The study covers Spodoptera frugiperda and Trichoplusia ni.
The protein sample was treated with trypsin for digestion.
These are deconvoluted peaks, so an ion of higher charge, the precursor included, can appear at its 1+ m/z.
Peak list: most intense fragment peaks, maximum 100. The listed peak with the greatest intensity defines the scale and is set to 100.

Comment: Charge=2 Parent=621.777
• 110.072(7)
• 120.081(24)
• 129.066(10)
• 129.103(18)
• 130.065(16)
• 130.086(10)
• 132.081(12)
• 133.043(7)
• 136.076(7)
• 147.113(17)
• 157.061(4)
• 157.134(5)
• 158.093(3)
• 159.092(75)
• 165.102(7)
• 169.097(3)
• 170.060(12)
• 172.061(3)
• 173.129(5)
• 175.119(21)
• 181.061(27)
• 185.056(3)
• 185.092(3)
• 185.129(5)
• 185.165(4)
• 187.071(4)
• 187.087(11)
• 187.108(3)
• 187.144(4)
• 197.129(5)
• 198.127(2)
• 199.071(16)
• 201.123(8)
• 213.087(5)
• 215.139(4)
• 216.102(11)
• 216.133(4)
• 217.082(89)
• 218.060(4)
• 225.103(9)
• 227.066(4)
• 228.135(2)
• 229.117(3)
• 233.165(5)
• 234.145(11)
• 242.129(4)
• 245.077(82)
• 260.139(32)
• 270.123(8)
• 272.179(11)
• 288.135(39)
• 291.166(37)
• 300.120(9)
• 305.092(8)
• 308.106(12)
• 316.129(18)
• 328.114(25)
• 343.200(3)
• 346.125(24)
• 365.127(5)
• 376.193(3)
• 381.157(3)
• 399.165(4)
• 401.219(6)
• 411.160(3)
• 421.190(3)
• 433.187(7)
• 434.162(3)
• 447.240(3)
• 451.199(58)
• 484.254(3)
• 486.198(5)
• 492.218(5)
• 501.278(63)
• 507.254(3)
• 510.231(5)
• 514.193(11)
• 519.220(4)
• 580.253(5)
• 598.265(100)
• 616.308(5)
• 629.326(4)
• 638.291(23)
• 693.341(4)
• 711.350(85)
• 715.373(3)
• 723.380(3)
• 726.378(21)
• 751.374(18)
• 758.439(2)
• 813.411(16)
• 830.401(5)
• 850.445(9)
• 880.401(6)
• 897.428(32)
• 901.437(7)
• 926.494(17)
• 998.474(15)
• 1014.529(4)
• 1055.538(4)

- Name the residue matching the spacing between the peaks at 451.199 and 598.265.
  Measured gap 147.066 versus residue mass 147.068: a match to phenylalanine (F).

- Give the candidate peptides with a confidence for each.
  DETWIFC(cam)GSK
Probability: 99%
Lower-ranked matches: none

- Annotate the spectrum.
  Imm-F (120.081); y1-H2O (129.103); y1-NH3 (130.086); Imm-C(cam) (133.043); y1 (147.113); Imm-W (159.092); y2-H2O (216.133); a2 (217.082); internal-C(cam)G (218.060); b2-H2O (227.066); y2 (234.145); b2 (245.077); internal-TW-CO (260.139); internal-TW-H2O (270.123); internal-TW (288.135); y3 (291.166); internal-C(cam)GS (305.092); internal-FC(cam) (308.106); b3-H2O (328.114); b3 (346.125); internal-FC(cam)G (365.127); internal-TWI (401.219); internal-IFC(cam) (421.190); y4-H2O (433.187); internal-WIF (447.240); y4 (451.199); b4-H2O (514.193); y5-H2O (580.253); y5 (598.265); y6-H2O (693.341); y6 (711.350); y7-NH3 (880.401); y7 (897.428); y8 (998.474)